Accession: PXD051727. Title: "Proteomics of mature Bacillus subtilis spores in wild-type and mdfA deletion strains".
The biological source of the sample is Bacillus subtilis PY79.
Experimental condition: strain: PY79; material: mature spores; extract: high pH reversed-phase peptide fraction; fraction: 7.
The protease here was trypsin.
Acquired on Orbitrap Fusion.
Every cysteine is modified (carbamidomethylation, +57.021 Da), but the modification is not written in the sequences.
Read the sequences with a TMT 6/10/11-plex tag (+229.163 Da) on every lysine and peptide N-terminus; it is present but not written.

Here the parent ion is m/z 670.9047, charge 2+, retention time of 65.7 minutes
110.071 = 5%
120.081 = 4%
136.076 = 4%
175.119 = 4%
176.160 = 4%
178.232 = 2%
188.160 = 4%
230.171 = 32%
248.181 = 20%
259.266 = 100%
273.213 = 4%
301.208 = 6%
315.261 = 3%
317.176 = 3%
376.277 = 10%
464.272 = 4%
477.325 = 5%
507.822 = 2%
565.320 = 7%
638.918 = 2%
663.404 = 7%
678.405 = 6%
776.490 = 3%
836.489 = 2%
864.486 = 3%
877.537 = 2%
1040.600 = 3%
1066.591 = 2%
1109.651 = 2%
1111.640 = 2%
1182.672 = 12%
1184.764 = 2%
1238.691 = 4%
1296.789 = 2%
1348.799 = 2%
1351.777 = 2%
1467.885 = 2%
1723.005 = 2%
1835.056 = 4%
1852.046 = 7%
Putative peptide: AYTLWTK, secure, 99%
Modified residues: only the fixed ones; Molecular formula: C59[13C]8H103N11[15N]2O15; Theoretical neutral mass: 1339.7906 Da; Backbone bonds with an ion: 6 of 6; Protein match: Transketolase (tkt, P45694); Residues: 38-44; Neutral mass: 1339.795 Da
Assigned peaks:
ion	m/z
immonium Y	136.076
whole tag	230.171
a1	273.213
b1	301.208
y1	376.277
b2	464.272
y2	477.325
b3	565.320
y3	663.404
b4	678.405
y4	776.490
a5	836.489
b5	864.486
y5	877.537
y6	1040.600